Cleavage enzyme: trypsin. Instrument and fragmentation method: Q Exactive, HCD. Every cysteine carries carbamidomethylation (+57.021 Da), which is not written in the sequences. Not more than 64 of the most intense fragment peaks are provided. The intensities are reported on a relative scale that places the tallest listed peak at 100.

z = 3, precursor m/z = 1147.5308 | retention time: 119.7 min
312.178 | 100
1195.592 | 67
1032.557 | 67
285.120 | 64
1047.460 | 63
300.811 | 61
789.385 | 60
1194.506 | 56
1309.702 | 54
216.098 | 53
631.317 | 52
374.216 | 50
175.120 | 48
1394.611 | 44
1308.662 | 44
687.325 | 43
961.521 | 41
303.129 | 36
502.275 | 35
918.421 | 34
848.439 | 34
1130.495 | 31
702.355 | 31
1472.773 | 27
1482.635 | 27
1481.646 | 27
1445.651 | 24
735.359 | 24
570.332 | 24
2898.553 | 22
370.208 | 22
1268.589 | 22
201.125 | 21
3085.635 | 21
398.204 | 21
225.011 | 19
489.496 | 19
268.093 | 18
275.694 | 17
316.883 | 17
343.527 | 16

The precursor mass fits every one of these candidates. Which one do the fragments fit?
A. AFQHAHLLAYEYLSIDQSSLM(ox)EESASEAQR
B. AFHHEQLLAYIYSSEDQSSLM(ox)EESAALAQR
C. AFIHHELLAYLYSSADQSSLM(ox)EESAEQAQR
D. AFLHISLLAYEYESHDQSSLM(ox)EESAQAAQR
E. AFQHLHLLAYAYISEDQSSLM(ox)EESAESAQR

C, that is, AFIHHELLAYLYSSADQSSLM(ox)EESAEQAQR.

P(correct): 0.90
Fragment matches: {"b9": 1032.557, "internal QSS-H2O": 285.120, "y9": 1047.460, "y7": 789.385, "y10": 1194.506, "internal QS": 216.098, "y5": 631.317, "y3": 374.216, "y1": 175.120, "y12": 1394.611, "b8": 961.521, "internal QSS": 303.129, "y4": 502.275, "y8": 918.421, "b7": 848.439, "y6": 702.355, "y13": 1481.646, "b6": 735.359, "internal SL": 201.125}